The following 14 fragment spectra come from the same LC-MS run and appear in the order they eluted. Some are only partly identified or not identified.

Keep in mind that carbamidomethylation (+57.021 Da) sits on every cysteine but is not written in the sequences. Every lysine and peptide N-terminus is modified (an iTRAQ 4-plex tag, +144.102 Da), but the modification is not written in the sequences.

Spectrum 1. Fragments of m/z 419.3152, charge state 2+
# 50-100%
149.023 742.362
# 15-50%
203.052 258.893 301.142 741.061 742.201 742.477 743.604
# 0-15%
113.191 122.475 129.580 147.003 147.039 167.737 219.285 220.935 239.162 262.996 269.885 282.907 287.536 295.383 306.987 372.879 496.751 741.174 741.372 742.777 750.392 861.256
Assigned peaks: no assignments
Best candidate: no confident match
Precursor neutral mass: 836.616 Da

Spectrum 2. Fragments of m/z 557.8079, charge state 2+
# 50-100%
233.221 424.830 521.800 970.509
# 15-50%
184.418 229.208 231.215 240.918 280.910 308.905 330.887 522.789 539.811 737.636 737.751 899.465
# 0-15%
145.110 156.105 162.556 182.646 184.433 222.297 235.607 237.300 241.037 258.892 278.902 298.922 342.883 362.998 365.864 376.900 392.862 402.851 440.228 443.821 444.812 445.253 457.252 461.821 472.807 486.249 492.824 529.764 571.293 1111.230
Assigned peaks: y4 457.25, y5 571.29, y9 899.47, b4 445.25, y4-NH3 440.23, cleaved tag 145.11
Best candidate: ASAAVNPGQR, 80%
Precursor neutral mass: 1113.601 Da

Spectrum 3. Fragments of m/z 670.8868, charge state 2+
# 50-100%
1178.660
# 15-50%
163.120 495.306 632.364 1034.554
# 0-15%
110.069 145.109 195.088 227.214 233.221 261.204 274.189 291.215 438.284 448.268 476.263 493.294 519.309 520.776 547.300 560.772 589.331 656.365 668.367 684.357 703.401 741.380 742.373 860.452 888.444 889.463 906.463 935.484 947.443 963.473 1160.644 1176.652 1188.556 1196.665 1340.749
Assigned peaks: y1 291.22, b4 632.36, b5 703.40, y1-NH3 274.19, cleaved tag 145.11
Best candidate: M(ox)RIAAEFAK, 35%
Precursor neutral mass: 1339.759 Da

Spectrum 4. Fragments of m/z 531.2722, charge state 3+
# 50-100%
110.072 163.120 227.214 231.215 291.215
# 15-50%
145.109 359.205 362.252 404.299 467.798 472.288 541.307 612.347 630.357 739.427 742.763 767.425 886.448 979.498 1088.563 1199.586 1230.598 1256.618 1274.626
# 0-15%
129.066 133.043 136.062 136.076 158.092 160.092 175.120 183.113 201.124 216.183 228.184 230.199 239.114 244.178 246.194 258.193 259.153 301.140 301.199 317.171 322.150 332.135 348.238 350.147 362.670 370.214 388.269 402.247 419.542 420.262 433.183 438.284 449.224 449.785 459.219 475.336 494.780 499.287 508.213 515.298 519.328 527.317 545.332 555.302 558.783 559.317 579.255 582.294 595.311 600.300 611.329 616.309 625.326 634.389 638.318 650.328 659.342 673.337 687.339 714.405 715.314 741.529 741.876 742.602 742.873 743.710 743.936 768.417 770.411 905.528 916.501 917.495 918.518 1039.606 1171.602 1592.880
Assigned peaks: no assignments
Best candidate: no peptide assigned
Precursor neutral mass: 1590.795 Da

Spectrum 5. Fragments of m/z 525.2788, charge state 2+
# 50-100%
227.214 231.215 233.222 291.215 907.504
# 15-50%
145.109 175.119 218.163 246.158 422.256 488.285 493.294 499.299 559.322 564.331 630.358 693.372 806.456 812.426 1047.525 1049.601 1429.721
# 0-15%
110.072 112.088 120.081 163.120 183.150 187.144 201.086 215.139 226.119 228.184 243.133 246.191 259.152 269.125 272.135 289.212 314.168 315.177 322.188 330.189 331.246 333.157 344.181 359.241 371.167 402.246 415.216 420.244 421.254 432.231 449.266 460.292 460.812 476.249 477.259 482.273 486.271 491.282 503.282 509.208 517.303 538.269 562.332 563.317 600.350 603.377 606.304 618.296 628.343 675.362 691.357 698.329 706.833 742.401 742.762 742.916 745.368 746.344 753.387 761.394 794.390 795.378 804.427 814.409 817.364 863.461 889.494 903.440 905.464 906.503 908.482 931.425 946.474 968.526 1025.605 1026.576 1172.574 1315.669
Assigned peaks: no assignments
Best candidate: no confident match
Precursor neutral mass: 1048.543 Da

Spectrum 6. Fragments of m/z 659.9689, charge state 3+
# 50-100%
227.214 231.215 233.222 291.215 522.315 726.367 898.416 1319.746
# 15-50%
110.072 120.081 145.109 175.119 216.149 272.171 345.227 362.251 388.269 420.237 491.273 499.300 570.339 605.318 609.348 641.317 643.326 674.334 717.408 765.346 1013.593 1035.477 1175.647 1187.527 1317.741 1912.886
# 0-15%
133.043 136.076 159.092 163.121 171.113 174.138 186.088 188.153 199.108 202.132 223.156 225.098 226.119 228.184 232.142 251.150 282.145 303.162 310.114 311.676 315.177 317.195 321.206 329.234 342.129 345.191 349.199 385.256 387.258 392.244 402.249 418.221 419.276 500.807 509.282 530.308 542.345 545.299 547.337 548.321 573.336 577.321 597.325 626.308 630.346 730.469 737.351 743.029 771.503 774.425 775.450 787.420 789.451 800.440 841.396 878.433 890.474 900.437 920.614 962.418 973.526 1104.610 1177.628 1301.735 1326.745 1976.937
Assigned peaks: no assignments
Best candidate: not identified
Precursor neutral mass: 1976.885 Da
Seems to contain ions of: GFAANCLHGDM(ox)PQGWR/3 at m/z 659.64, with y1 175.12, b2 349.20, y3 418.22, b3 420.24, b4 491.27, b5 605.32, b6 765.35, b7 878.43, y8 962.42

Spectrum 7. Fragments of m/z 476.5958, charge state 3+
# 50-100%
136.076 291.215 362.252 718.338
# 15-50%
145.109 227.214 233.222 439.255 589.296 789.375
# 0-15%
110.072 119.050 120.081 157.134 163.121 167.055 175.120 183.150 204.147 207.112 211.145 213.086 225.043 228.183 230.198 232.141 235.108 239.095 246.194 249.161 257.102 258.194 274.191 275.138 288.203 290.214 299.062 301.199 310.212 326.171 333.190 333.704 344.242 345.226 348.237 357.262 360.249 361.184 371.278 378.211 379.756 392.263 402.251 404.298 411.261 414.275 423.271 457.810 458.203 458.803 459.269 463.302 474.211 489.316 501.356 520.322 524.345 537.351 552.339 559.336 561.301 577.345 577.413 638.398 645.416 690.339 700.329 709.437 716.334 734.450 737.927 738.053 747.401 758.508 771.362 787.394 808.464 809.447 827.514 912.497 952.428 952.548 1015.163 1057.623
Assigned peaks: no assignments
Best candidate: unknown
Precursor neutral mass: 1426.766 Da

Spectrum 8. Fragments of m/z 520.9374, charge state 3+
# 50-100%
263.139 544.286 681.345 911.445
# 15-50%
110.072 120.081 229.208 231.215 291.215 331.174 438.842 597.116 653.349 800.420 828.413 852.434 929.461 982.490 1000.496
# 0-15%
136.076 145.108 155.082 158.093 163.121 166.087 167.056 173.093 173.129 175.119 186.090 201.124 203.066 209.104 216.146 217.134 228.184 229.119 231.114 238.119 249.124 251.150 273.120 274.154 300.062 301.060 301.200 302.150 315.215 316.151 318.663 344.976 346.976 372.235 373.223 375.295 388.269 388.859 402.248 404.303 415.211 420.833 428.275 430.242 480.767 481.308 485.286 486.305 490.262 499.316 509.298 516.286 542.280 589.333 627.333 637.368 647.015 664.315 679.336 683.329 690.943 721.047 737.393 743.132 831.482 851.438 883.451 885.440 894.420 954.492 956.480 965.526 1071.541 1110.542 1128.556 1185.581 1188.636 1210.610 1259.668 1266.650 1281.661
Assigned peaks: no assignments
Best candidate: unidentified
Precursor neutral mass: 1559.790 Da

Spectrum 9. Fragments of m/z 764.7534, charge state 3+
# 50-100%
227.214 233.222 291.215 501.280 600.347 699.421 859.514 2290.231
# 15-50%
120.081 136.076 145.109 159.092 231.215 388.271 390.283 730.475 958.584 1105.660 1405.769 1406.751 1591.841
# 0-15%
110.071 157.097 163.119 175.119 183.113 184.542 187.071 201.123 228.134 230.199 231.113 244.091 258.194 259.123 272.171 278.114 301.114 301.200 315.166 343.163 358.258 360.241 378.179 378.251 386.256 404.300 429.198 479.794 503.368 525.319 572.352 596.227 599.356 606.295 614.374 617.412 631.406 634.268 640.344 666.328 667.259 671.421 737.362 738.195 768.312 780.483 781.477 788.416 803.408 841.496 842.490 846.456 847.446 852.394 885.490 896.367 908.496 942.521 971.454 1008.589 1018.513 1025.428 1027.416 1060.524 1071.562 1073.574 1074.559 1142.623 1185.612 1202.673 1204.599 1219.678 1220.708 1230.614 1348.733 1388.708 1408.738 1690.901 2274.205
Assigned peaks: no assignments
Best candidate: no peptide assigned
Precursor neutral mass: 2291.238 Da
Seems to contain ions of: IGADVVWGENFVEVSRPK/3 at m/z 764.08, with y1 291.22, b4 501.28, b5 600.35, b6 699.42, y6 859.51, b7 885.49, b8 942.52, y7 958.58, b9 1071.56, y10 1348.73, y12 1591.84, y13 1690.90

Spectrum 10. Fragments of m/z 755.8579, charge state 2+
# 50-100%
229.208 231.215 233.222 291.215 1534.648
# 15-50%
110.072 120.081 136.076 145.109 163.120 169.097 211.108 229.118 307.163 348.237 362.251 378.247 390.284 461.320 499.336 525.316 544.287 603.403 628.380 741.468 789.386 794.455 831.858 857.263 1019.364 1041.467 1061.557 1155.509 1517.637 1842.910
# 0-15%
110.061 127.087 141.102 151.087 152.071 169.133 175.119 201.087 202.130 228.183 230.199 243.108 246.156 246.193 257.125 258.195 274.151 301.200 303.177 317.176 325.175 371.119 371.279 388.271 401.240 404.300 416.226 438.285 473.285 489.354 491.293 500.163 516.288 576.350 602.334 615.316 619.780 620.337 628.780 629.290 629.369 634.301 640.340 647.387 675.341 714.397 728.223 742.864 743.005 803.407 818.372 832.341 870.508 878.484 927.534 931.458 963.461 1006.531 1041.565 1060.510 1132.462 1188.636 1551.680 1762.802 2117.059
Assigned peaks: no assignments
Best candidate: no peptide assigned
Precursor neutral mass: 1509.701 Da

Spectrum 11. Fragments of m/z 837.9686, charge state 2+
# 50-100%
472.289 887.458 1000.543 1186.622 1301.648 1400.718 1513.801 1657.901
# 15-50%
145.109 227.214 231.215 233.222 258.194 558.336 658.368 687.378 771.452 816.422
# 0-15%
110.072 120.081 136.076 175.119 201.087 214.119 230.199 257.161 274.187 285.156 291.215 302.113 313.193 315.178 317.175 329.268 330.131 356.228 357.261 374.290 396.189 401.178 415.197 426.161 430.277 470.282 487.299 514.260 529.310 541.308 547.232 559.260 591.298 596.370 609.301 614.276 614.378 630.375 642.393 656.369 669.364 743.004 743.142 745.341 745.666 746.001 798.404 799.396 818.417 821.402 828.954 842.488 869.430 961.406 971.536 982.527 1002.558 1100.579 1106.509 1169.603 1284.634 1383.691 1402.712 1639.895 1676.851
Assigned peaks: no assignments
Best candidate: not identified
Precursor neutral mass: 1673.923 Da

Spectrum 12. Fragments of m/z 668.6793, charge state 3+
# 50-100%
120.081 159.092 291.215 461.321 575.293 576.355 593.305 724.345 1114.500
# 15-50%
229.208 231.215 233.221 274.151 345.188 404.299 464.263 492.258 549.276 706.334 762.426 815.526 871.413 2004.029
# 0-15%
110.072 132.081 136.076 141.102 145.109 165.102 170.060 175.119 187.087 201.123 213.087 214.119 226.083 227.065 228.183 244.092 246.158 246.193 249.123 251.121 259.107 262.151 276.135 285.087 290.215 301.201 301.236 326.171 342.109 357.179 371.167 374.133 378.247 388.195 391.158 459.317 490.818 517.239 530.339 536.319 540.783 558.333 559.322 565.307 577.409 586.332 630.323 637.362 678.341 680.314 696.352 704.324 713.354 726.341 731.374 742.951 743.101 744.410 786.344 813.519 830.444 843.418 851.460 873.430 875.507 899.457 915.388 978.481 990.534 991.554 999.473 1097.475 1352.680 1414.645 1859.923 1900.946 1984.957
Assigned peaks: y1 291.22, y2 404.30, y3 461.32, b1 274.15, b2 345.19, b3 492.26, b4 593.31, b5 724.35, b6 871.41, b7 999.47, b8 1114.50, y4-NH3 558.33, b4-H2O 575.29, b5-H2O 706.33, b8-NH3 1097.48, a1 246.16, a3 464.26, a4 565.31, a5 696.35, a6 843.42, int(QD) 244.09, int(FT) 249.12, int(FQ) 276.14, int(QDL) 357.18, int(FQD) 391.16, Imm-F 120.08, Imm-W 159.09, cleaved tag 145.11
Best candidate: EAFTMFQDLW(ox)NGIK, 65%
Precursor neutral mass: 2003.016 Da

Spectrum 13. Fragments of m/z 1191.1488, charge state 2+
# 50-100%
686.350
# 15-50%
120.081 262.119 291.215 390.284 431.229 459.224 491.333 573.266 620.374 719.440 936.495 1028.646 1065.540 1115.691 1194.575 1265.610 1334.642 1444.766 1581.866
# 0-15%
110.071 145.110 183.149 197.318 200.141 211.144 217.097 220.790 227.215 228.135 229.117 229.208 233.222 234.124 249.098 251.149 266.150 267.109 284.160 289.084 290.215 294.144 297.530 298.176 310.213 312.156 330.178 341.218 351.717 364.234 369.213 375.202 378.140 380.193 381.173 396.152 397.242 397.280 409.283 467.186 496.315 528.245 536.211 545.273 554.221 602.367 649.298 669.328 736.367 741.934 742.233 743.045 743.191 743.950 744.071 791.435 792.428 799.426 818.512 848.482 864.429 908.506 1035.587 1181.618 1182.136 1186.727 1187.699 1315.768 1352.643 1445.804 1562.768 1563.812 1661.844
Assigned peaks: no assignments
Best candidate: unassigned
Precursor neutral mass: 2380.283 Da

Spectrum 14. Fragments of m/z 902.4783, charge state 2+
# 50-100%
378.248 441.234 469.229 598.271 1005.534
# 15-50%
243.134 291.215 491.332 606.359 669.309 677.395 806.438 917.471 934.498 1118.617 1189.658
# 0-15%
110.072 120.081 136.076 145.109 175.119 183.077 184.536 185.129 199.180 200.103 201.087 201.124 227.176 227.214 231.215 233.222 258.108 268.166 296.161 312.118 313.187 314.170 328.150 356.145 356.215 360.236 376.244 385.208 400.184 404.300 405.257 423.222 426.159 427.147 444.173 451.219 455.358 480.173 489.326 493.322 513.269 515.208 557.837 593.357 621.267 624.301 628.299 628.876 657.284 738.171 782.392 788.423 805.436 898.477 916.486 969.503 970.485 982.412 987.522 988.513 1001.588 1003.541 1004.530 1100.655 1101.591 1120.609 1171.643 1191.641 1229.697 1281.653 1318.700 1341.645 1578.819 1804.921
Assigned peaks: no assignments
Best candidate: unassigned
Precursor neutral mass: 1802.942 Da

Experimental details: Species: Neisseria gonorrhoeae. The study compares the whole-cell proteomes of three extended-spectrum cephalosporin-resistant Neisseria gonorrhoeae clinical isolates with the susceptible reference strain ATCC 49226 to explore resistance mechanisms. All four strains were labelled with iTRAQ 4plex, mixed, and fractionated by high-pH reversed-phase chromatography before low-pH nano-LC-MS/MS. Conditions of this sample: material: cells; medium: GC agar; time: 20 h growth; extract: whole-cell lysate, tryptic peptides; itraq channels: reference strain ATCC 49226 (114) and three cephalosporin-resistant clinical isolates (115, 116, 117). Proteins were digested with trypsin. Recorded on Q Exactive.